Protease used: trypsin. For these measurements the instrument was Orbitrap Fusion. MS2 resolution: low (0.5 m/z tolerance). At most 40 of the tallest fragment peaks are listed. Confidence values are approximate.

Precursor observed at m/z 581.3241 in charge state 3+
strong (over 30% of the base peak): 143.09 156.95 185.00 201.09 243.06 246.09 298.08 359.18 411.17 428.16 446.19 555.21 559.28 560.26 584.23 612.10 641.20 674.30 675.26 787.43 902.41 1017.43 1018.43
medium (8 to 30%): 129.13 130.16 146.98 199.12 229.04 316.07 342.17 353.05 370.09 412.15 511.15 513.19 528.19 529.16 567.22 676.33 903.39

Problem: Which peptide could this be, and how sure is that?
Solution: ALLEQGIDDLDLSLVK, 0.99

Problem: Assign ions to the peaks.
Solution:
  146.98 y1+
  246.09 y2+
  359.18 y3+
  446.19 y4+
  559.28 y5+
  674.30 y6+
  787.43 y7+
  902.41 y8+
  1017.43 y9+
  185.00 b2+
  298.08 b3+
  555.21 b5+
  612.10 b6+
  229.04 y2-NH3+
  342.17 y3-NH3+
  156.95 a2+
  560.26 y5+ 13C

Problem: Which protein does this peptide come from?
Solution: DUF2996 domain-containing protein (Tery_1808, Q114K9), residues 48 to 63.

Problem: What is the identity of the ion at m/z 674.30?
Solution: m/z 674.30 corresponds to y6+, i.e. the last 6 residues (DLSLVK), charge 1+.